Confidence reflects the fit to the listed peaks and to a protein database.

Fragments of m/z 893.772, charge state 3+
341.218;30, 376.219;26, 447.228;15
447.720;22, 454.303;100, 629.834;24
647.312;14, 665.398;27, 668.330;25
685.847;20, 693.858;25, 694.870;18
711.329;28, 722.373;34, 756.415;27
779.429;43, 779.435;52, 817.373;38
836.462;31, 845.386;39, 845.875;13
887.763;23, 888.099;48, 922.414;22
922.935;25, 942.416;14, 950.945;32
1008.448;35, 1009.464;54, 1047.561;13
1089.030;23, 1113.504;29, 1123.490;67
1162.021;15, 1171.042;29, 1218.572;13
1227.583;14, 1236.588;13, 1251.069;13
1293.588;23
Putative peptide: IIINPNNGPGGPNQGIDDPQYEAGTK (confidence 99%)
Modifications: none
Elemental formula: C115H179N33O41
Calculated monoisotopic mass: 2678.2936 Da
Share of listed intensity explained: 63%
Bond coverage: 14 of 25
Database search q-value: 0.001
Source protein: Spherulin-4 (CHGG_07419, Q2GX85)
Position in protein: 50-75
Measured neutral mass: 2678.294 Da
Identified fragments: int(IIN) 341.218, y4 376.219, y8++ 447.228, b4 454.303, y12++ 647.312, b6 665.398, y6 668.330, y13++ 711.329, b7 779.435, b8 836.462, y16++ 845.386, precursor-H2O+++ 887.763, precursor-NH3+++ 888.099, y18++ 922.414, y19-NH3++ 942.416, y19++ 950.945, y9 1008.448, b11 1047.561, y22++ 1113.504, y10 1123.490, y23-NH3++ 1162.021, y11-H2O 1218.572, y11 1236.588, y12 1293.588

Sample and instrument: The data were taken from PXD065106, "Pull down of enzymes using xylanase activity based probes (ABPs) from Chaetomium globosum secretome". The biological material was derived from Chaetomium globosum. Experimental condition: material: secretome; medium: Mandels medium with 10 g/L arabinoxylan; extract: streptavidin bead pull-down, tryptic digest. Enzyme: trypsin. Instrument used: timsTOF HT.